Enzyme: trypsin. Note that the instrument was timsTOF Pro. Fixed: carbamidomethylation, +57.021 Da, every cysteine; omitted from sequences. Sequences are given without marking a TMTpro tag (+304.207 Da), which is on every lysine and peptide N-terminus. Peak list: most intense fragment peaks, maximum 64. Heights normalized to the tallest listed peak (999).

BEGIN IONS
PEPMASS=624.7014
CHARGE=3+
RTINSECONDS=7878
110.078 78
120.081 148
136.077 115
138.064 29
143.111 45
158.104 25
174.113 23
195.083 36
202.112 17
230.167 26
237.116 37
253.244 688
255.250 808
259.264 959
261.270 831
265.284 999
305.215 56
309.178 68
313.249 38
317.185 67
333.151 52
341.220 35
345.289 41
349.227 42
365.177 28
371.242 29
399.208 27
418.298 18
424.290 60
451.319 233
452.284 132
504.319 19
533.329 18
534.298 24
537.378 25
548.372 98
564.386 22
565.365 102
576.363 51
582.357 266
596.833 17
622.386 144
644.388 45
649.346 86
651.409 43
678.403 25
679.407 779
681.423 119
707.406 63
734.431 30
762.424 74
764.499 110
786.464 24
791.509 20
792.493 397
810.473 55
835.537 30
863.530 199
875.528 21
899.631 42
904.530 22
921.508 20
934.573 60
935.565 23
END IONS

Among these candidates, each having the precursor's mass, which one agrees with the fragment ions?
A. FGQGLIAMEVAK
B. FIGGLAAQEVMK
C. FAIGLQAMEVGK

B.

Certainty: almost certain
Identified fragments:
immonium F: 120.081
tag ion: 305.215
y3^2: 341.220
a1: 424.290
y1: 451.319
b1: 452.284
a2: 537.378
b2: 565.365
y2: 582.357
b3: 622.386
a4: 651.409
b4: 679.407
y3: 681.423
a5: 764.499
b5: 792.493
y4: 810.473
a6: 835.537
b6: 863.530
y5-17: 921.508
b7: 934.573